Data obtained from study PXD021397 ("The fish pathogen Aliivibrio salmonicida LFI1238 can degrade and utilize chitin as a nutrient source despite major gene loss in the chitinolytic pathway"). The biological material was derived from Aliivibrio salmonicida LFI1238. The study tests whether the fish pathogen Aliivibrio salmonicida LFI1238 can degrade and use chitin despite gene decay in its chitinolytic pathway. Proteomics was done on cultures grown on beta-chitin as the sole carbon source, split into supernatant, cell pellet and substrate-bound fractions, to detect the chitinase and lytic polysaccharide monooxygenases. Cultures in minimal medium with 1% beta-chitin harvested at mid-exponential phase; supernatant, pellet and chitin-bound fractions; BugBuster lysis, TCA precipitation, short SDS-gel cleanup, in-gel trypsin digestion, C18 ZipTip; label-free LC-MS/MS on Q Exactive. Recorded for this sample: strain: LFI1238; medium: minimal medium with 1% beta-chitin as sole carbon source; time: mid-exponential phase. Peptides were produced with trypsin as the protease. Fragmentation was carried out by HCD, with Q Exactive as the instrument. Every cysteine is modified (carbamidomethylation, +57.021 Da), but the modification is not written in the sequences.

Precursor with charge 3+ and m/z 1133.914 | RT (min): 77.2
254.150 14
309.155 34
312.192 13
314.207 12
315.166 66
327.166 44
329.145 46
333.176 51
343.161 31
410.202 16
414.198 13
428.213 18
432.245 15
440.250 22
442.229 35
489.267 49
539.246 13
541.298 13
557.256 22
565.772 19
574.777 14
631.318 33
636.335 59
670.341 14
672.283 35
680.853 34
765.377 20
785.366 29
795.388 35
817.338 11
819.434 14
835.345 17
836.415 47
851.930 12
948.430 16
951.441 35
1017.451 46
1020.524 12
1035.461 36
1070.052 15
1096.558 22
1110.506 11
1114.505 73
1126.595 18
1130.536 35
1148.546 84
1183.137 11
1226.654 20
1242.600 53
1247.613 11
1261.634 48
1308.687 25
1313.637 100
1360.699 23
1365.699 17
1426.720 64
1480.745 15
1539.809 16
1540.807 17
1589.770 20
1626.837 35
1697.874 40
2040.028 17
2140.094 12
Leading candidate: IPTQTEDYSLLVNDIASLIAKYDAEFGVEGK (prob. 50%); or PITQTEDYSLLVNDIASLIAKYDAEFGVEGK (prob. 45%)
Precursor neutral mass: 3398.720 Da
Ion assignments for the leading candidate:
- y12+, 1313.637
- b10+, 1148.546
- y10+, 1114.505
- y3-H2O+, 315.166
- y13+, 1426.720
- y6+, 636.335
- y11+, 1242.600
- y3+, 333.176
- y5+, 489.267
- b11+, 1261.634
- y8+, 836.415
- b9-H2O+, 1017.451
- internal VND, 329.145
- internal PTQ, 327.166
- y16+, 1697.874
- b9+, 1035.461
- internal LVND, 442.229
- y9+, 951.441
- b10-H2O+, 1130.536
- internal PTQTED, 672.283
- y15+, 1626.837
- internal PTQ-H2O, 309.155
- internal NDI, 343.161
- b7+, 785.366
- b12+, 1360.699
- b4+, 440.250
- internal PTQTE, 557.256
- y7+, 765.377
- y23++, 1226.654
- b14+, 1589.770
- y21++, 1126.595
- internal PTQT, 428.213
- y25++, 1365.699
- y19+, 2040.028
- y14+ 13C, 1540.807
- y14+, 1539.809
- b8+, 948.430
- y8-NH3++, 410.202
- y27++, 1480.745
- y4+, 432.245
- y20++, 1070.052
- b6+, 670.341
- b5+, 541.298
- internal NDIA, 414.198
- b3+, 312.192
- y19++, 1020.524
- internal SLL, 314.207
- y22++, 1183.137